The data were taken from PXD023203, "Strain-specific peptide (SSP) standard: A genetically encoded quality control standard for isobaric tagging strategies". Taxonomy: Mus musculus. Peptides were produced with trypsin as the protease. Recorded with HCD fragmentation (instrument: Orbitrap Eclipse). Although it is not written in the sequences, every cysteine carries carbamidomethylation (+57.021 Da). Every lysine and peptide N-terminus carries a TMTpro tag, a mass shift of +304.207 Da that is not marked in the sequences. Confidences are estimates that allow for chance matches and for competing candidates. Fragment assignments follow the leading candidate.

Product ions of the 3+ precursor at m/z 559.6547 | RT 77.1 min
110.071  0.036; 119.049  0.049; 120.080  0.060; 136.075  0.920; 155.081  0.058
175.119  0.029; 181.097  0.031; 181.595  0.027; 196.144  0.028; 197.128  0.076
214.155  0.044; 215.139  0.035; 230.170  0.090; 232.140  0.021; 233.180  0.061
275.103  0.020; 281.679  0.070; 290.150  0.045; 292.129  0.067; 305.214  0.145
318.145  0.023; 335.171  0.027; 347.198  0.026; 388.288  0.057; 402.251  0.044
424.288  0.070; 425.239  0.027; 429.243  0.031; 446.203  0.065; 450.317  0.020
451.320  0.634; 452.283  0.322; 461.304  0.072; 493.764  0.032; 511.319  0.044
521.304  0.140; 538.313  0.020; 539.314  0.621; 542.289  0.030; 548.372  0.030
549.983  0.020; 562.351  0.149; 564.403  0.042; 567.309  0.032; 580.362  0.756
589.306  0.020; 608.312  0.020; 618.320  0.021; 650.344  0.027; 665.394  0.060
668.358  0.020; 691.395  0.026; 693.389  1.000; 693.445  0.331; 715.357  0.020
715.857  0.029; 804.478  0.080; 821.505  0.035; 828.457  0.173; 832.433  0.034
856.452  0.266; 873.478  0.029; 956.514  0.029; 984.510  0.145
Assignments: 451.320 -> y1+ | 580.362 -> y2+ | 693.445 -> y3+ | 821.505 -> y4+ | 452.283 -> b1+ | 539.314 -> b2+ | 693.389 -> b4+ | 856.452 -> b5+ | 984.510 -> b6+ | 562.351 -> y2-H2O+ | 281.679 -> y2-H2O++ | 804.478 -> y4-NH3+ | 402.251 -> y4-H2O++ | 424.288 -> a1+ | 511.319 -> a2+ | 665.394 -> a4+ | 828.457 -> a5+ | 956.514 -> a6+ | 155.081 -> internal PG | 292.129 -> internal YQ | 318.145 -> internal PGY | 446.203 -> internal PGYQ | 120.080 -> F immonium | 136.075 -> Y immonium | 305.214 -> cleaved tag
Sequence: FSPGYQIEK (secure)
Molecular formula: C66[13C]14H123N13[15N]4O21
Calculated mass: 1675.9431 Da
Matched intensity: 81%
Measured neutral mass: 1675.942 Da